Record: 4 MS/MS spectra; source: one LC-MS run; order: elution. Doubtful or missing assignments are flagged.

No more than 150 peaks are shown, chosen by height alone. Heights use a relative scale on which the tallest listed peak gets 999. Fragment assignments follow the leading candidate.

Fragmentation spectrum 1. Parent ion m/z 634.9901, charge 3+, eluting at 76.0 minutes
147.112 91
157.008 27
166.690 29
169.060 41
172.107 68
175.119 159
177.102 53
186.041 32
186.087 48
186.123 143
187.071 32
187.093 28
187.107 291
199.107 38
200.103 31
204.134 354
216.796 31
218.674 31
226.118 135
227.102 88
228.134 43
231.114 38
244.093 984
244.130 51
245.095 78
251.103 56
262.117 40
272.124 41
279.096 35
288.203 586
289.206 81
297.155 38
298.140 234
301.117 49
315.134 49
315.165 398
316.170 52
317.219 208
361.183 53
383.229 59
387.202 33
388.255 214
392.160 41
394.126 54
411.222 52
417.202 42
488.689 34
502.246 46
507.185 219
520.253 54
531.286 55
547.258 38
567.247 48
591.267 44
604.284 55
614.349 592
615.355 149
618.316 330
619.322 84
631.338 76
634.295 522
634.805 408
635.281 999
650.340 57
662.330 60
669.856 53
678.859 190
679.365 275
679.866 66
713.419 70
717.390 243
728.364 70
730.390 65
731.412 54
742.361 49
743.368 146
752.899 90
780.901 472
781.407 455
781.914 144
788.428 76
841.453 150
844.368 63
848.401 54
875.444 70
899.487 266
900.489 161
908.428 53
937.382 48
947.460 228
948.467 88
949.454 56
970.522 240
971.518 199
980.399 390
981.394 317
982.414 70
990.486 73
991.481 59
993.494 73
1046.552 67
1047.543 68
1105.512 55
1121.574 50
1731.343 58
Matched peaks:
- 147.11: y1
- 186.12: y2-H2O
- 187.11: y2-NH3
- 204.13: y2
- 244.09: b3
- 245.10: b3 isotope
- 262.12: int. GFG
- 272.12: int. GDV
- 298.14: int. PEA
- 317.22: y3
- 388.26: y4
- 411.22: int. PEAI
- 547.26: b6
- 614.35: y6
- 615.36: y6 isotope
- 650.34: y13^2+
- 669.86: y14-H2O^2+
- 678.86: y14^2+
- 679.37: y14^2+ isotope
- 679.87: y14^2+ 2nd isotope
- 713.42: y7
- 780.90: y16^2+
- 781.41: y16^2+ isotope
- 781.91: y16^2+ 2nd isotope
- 899.49: y9
- 900.49: y9 isotope
- 970.52: y10
- 971.52: y10 isotope
Best candidate: AGDVGFGSGK[Carbamidomethyl]AGEVPEAIGK
P(correct): 0.70
Competing matches: something unlisted, 0.30

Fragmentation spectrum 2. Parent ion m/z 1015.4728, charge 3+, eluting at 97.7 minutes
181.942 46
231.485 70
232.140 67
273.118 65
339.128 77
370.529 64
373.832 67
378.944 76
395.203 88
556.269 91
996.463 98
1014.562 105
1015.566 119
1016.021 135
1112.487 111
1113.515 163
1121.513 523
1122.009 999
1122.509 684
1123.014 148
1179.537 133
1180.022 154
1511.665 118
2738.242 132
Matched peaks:
- 232.14: y2
- 273.12: int. SGQ
- 395.20: y3
- 556.27: b6-H2O
- 996.46: y9
- 1112.49: y21-H2O^2+
- 1121.51: y21^2+
- 1122.01: y21^2+ isotope
- 1122.51: y21^2+ 2nd isotope
- 1123.01: y21^2+ 3rd isotope
- 1511.67: y13
Best candidate: LSTSGQIDPGFGTDGVYNHTETGNTVYGR selected as M+1
P(correct): 0.60
Competing matches: something unlisted, 0.40

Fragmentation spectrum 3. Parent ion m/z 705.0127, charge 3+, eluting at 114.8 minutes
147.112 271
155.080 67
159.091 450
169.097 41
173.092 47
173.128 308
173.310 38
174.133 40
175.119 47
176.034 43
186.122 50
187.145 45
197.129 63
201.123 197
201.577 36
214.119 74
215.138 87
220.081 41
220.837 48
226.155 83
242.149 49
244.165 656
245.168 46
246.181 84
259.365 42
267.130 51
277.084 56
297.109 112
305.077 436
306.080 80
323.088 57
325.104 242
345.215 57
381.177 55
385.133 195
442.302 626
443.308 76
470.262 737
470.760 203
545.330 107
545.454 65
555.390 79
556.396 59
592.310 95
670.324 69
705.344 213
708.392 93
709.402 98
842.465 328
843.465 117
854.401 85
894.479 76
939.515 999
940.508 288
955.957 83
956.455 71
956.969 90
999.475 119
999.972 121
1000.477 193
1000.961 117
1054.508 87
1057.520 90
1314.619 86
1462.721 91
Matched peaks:
- 147.11: y1
- 159.09: Imm-W
- 173.13: a2
- 174.13: a2 isotope
- 201.12: b2
- 226.16: y2-H2O
- 244.17: y2
- 245.17: y2 isotope
- 345.22: y3
- 545.33: y5
- 708.39: y6
- 709.40: y6 isotope
- 854.40: b9
- 894.48: y7
- 955.96: y17^2+
- 956.46: y17^2+ isotope
- 999.48: y18^2+
- 999.97: y18^2+ isotope
- 1000.48: y18^2+ 2nd isotope
- 1054.51: b11
- 1057.52: y8
- 1314.62: y11
Best candidate: ISSAGPHFGAEYWYSLTPK selected as M+2
P(correct): 0.99
Monoisotopic mass: 2110.0160 Da | Taxon: Bdellovibrio bacteriovorus

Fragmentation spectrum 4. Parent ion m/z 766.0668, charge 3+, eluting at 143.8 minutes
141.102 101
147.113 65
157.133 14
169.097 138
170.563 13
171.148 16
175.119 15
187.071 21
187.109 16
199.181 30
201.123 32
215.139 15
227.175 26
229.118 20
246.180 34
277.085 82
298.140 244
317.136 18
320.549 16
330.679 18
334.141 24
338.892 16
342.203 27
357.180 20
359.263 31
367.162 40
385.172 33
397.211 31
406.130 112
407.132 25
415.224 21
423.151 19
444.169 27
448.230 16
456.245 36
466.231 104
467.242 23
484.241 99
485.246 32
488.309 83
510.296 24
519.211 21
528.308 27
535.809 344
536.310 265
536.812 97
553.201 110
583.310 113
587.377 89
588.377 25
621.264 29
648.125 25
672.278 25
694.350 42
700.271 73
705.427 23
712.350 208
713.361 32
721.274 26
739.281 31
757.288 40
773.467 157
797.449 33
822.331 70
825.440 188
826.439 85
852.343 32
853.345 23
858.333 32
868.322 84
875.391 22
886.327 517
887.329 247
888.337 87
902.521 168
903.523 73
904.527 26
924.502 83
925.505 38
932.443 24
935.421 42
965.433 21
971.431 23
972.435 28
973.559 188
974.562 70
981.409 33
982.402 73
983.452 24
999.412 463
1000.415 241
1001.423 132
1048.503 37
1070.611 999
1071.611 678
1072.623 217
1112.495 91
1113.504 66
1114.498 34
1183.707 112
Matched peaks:
- 141.10: int. PA-CO
- 147.11: y1
- 169.10: int. PA
- 187.07: int. GE
- 187.11: int. SV
- 199.18: int. IL-CO
- 201.12: int. VE-CO
- 227.18: int. IL
- 229.12: int. VE
- 246.18: y2
- 277.09: b2
- 298.14: int. PAE
- 334.14: int. FGE
- 342.20: int. VEL
- 359.26: y3
- 385.17: int. PAES
- 406.13: b3
- 407.13: b3 isotope
- 484.24: int. PAESV
- 485.25: int. PAESV isotope
- 488.31: y4
- 535.81: y10^2+
- 536.31: y10^2+ isotope
- 536.81: y10^2+ 2nd isotope
- 553.20: b4
- 583.31: int. PAESVV
- 587.38: y5
- 588.38: y5 isotope
- 700.27: b5
- 705.43: y13^2+
- 739.28: b6-H2O
- 757.29: b6
- 773.47: y7
- 822.33: b7-CH4SO
- 858.33: a7
- 868.32: b7-H2O
- 886.33: b7
- 887.33: b7 isotope
- 888.34: b7 2nd isotope
- 902.52: y8
- 903.52: y8 isotope
- 904.53: y8 2nd isotope
- 935.42: b8-CH4SO
- 973.56: y9
- 974.56: y9 isotope
- 981.41: b8-H2O
- 999.41: b8
- 1000.42: b8 isotope
- 1001.42: b8 2nd isotope
- 1048.50: b9-CH4SO
- 1070.61: y10
- 1071.61: y10 isotope
- 1072.62: y10 2nd isotope
- 1112.50: b9
- 1113.50: b9 isotope
- 1114.50: b9 2nd isotope
- 1183.71: y11
Best candidate: M[Oxidation]EEFFGEILIPAESVVELVK selected as M+1
P(correct): 0.99
Monoisotopic mass: 2294.1756 Da | Taxon: Bdellovibrio bacteriovorus

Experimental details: Sample conditions: organism: Bdellovibrio bacteriovorus; material: cells; extract: whole cell extract; method: Q Exactive, HCD, 120 min gradient. The proteins were cleaved with trypsin. Fragmentation was carried out by HCD.